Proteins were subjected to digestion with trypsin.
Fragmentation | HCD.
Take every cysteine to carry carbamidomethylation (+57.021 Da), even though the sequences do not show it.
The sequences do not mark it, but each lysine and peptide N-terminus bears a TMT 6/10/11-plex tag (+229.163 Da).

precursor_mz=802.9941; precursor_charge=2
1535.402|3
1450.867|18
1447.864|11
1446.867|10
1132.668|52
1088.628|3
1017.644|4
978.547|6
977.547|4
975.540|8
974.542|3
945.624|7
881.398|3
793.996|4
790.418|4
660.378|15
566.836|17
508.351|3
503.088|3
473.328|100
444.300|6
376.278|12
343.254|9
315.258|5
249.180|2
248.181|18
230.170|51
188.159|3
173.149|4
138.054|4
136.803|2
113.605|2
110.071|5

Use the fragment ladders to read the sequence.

The precursor sits at m/z 802.9941 with charge 2+, so the neutral mass is 1603.974 Da.

Beginning at water plus a proton (19.018), read the y ions from the C-terminus:
y1 376.278: +357.260 = K(+229.16)
y2 473.328: +97.050 = P
y4 945.624: +472.296 = possibly D + K(+229.16) (order not shown)
Remainder from the last y ion to MH+: 659.36 = a gap of unknown composition

b series (read from the N-terminus; start 1.007, a proton):
b1 343.254: +342.247 = L/I with the terminal +229.16
b2 444.300: +101.046 = T
b4 660.378: +216.078 = possibly D + T, or E + S (order not shown)
b5 1017.644: +357.266 = K(+229.16)
b6 1132.668: +115.024 = D
Mass difference, last b ion to MH+ minus H2O: 454.30 = possibly K(+229.16) + P (order not shown)

Result: LT[216.078]KDPK, incomplete where a mass is shown. L = Leu or Ile.

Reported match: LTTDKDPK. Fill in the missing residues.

TD accounts for the 216.078 gap (calc. 216.075).
Its calculated mass is 1603.975 Da, and the precursor gives 1603.974.

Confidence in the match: 0.99
Annotation: whole tag = 230.170; a1 = 315.258; b1 = 343.254; y1 = 376.278; b2 = 444.300; y2 = 473.328; b6++ = 566.836; b4 = 660.378; precursor-H2O++ = 793.996; y4 = 945.624; b5 = 1017.644; b6 = 1132.668